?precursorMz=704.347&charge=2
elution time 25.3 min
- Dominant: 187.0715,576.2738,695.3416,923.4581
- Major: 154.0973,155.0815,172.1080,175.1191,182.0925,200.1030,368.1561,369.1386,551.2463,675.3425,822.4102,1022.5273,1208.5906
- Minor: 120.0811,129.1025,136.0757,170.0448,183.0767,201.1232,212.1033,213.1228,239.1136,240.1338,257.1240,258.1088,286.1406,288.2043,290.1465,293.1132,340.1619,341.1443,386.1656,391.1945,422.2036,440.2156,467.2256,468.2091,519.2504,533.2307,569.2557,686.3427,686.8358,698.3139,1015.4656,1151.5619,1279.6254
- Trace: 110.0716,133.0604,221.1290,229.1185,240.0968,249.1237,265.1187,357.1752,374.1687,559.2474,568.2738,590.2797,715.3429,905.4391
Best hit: QAGEVTFVGQTDR, very strong, 99%
Molecular formula: C59H94N18O22; Bonds covered: 12 of 12; Observed mass: 1406.679 Da
Peaks accounted for:
y8	923.4581
y5	576.2738
int GE	187.0715
p-H2O++	695.3416
y7	822.4102
y11	1208.5906
y9	1022.5273
y6	675.3425
y1	175.1191
b4-NH3	369.1386
a2	172.1080
b4-H2O	368.1561
b2-H2O	182.0925
b2	200.1030
b4	386.1656
b5-H2O	467.2256
b2-NH3	183.0767
int GEV	286.1406
b6-NH3	569.2557
immonium F	120.0811
int AGE	258.1088
y10	1151.5619
b5-NH3	468.2091
y3	391.1945
b3-H2O	239.1136
y12	1279.6254
int VT	201.1232
y4	519.2504
b3	257.1240
y2	290.1465
b3-NH3	240.0968
y8-H2O	905.4391
int TF	249.1237
int EV	229.1185
int TF-CO	221.1290
b7-H2O	715.3429
int AGEV	357.1752
b6-H2O	568.2738
y5-NH3	559.2474
y3-NH3	374.1687

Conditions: Protein digestion was performed with trypsin. The mass spectrometer used was Q Exactive, with HCD as the fragmentation method.